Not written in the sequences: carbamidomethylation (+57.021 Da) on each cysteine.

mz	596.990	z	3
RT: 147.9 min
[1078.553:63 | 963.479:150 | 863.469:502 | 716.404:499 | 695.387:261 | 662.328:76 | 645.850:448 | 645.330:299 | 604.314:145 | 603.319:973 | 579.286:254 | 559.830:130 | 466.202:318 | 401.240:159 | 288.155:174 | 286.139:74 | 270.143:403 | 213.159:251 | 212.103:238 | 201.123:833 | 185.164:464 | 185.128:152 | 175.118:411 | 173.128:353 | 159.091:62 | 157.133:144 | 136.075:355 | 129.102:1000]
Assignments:
175.118 → y1 +R
603.319 → y5
716.404 → y6 +I
863.469 → y7 +F
1078.553 → y9 +SQ
645.330 → y11 2+ +PN
288.155 → b3 +STV
401.240 → b4 +I
270.143 → b3-H2O
Candidates:
  STVIVPNSQFISQNVR (confident, 99%)
PTMs: none
Chemical formula: C78H129N23O25
Calculated mass: 1787.9530 Da
Matched intensity: 38%
Backbone bonds with an ion: 8 of 15
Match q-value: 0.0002
Residues the ladder does not order: S1-V3, P6-N7, S8-Q9, S12-V15

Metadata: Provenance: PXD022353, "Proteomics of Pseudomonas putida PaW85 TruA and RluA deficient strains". The sample was sourced from Pseudomonas putida KT2440. The peptides come from proteins digested with trypsin. Recorded on LTQ Orbitrap XL.